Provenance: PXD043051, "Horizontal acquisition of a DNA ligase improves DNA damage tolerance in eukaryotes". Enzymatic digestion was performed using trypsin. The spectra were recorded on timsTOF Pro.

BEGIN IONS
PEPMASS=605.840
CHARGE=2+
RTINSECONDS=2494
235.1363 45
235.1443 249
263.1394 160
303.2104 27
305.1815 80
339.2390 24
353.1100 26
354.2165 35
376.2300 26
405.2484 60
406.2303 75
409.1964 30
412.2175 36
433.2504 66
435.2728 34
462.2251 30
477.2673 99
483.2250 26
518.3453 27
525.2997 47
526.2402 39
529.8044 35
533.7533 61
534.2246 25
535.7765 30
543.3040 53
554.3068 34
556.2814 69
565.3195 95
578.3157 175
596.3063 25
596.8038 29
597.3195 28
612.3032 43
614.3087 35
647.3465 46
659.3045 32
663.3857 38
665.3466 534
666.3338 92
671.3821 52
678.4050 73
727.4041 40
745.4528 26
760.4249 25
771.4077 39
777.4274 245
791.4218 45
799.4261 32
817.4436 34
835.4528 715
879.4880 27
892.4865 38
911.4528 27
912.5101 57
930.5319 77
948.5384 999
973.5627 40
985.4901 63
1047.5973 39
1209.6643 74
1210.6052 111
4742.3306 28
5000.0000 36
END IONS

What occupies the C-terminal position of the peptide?
Lysine [K].

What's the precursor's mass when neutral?
M = (m/z − 1.00728) × 2 = 1209.665 Da.

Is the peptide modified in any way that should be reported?
None.

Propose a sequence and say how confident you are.
YVLGISTATTGK, probability 99%

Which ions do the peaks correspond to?
235.1443: a2, 263.1394: b2, 305.1815: y3, 406.2303: y4, 477.2673: y5, 578.3157: y6, 597.3195: precursor-NH3²⁺, 665.3466: y7, 760.4249: y8-H2O, 817.4436: y9-H2O, 835.4528: y9, 930.5319: y10-H2O, 948.5384: y10, 1047.5973: y11

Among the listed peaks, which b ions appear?
b2.

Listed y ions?
y3, y4, y5, y6, y7, y9, y10 and y11.

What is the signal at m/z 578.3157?
m/z 578.3157 = y6; the last 6 residues (TATTGK), charge 1+.

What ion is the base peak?
The signal at m/z 948.5384 corresponds to y10, namely the last 10 residues (LGISTATTGK), charge 1+.